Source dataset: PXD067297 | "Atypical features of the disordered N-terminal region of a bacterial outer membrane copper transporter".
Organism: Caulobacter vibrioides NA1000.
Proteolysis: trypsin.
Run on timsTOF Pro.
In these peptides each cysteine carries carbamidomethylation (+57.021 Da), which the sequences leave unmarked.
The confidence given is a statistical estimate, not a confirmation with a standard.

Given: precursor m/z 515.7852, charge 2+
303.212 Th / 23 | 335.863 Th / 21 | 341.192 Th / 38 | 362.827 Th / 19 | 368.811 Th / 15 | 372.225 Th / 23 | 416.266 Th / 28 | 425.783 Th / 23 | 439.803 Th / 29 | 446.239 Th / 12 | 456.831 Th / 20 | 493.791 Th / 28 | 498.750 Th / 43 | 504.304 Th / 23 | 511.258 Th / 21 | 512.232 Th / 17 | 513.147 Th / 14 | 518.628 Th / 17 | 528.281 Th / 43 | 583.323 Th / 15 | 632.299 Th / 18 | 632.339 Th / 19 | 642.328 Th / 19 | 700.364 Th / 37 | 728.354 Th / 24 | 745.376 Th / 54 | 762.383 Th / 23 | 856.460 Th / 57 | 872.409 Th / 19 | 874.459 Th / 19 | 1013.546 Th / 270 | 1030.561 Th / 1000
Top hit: RIEEAEKR
Match confidence: 0.90
PTMs: none
Monoisotopic mass: 1029.5567 Da
Precursor error: -0.8 ppm
Share of listed intensity explained: 61%
Backbone bonds with an ion: 5 of 7
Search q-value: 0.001
Neutral mass: 1029.556 Da
Order not shown by the fragments: I2-E3, A5-E6
Interpreted peaks: 303.212: y2+, 511.258: b4-NH3+, 528.281: b4+, 632.339: y5+, 700.364: a6+, 728.354: b6+, 856.460: b7+, 874.459: y7+, 1030.561: parent+